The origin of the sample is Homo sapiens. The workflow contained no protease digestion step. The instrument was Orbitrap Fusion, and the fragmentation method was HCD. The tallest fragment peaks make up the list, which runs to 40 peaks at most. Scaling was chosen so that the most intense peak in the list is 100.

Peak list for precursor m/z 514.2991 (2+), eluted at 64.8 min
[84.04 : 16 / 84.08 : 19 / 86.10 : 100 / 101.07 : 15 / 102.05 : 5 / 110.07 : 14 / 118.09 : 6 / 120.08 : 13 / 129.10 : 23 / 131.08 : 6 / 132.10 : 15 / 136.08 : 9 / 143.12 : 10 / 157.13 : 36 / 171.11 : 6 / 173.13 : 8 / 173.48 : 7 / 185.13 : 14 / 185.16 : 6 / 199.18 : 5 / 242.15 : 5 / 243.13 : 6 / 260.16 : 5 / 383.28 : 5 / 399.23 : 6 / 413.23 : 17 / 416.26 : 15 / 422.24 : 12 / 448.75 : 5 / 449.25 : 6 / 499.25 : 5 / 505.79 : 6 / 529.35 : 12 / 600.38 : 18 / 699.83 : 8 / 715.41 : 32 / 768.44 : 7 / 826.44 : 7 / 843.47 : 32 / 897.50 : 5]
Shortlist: {"ALQDAIRQL": "very high"}
Mods: none; Chemical formula: C44H78N14O14; Precursor mass error: +1.4 ppm; Intensity explained: 70%; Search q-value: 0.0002; From protein: Peroxisomal sarcosine oxidase (PIPOX, Q9P0Z9); Protein positions: 157-165; Protein's organism: Homo sapiens; Observed mass: 1026.584 Da
Marked peaks:
[84.04 : 16 imm Q-17 / 84.08 : 19 unknown / 86.10 : 100 imm L/I / 101.07 : 15 imm Q / 102.05 : 5 unknown / 110.07 : 14 unknown / 118.09 : 6 unknown / 120.08 : 13 unknown / 129.10 : 23 unknown / 131.08 : 6 unknown / 132.10 : 15 y1 / 136.08 : 9 unknown / 143.12 : 10 unknown / 157.13 : 36 a2 / 171.11 : 6 unknown / 173.13 : 8 unknown / 173.48 : 7 unknown / 185.13 : 14 b2 / 185.16 : 6 unknown / 199.18 : 5 unknown / 242.15 : 5 y2-18 / 243.13 : 6 y2-17 / 260.16 : 5 y2 / 383.28 : 5 unknown / 399.23 : 6 y3-17 / 413.23 : 17 y7-18^2 / 416.26 : 15 y3 / 422.24 : 12 y7^2 / 448.75 : 5 b8^2 / 449.25 : 6 unknown / 499.25 : 5 b5 / 505.79 : 6 precursor-17^2 / 529.35 : 12 y4 / 600.38 : 18 y5 / 699.83 : 8 unknown / 715.41 : 32 y6 / 768.44 : 7 b7 / 826.44 : 7 y7-17 / 843.47 : 32 y7 / 897.50 : 5 unknown]